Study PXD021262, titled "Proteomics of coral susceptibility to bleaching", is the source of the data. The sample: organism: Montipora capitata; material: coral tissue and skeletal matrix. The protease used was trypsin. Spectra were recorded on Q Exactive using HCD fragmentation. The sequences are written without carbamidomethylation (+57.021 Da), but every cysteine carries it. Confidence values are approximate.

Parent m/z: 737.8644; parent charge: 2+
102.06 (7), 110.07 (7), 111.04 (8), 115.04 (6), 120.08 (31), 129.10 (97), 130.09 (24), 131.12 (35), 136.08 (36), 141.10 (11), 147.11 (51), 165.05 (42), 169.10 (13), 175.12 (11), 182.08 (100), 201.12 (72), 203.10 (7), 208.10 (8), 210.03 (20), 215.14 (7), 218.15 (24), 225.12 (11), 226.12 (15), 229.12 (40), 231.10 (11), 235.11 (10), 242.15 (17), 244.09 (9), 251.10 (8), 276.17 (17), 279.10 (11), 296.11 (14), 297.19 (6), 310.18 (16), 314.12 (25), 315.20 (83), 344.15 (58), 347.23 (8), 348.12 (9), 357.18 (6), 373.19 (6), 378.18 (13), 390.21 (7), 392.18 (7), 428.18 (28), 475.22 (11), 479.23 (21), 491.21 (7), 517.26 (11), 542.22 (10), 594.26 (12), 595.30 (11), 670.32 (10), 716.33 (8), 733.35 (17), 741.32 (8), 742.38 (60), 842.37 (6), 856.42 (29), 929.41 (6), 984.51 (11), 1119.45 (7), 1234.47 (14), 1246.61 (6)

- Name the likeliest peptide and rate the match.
  DLDFKNPQSDPAK - 99%

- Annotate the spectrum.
  - 120.08: immonium F
- 129.10: y1-H2O
- 130.09: y1-NH3
- 141.10: internal PA-CO
- 147.11: y1
- 169.10: internal PA
- 201.12: a2
- 218.15: y2
- 226.12: internal PQ
- 229.12: b2
- 276.17: internal FK
- 297.19: y3-H2O
- 315.20: y3
- 344.15: b3
- 390.21: internal FKN
- 428.18: internal PQSD
- 491.21: b4
- 517.26: y5
- 716.33: b6-NH3
- 733.35: b6
- 742.38: y7
- 856.42: y8
- 984.51: y9
- 1246.61: y11

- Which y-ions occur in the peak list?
  y1, y2, y3, y5, y7, y8, y9 and y11.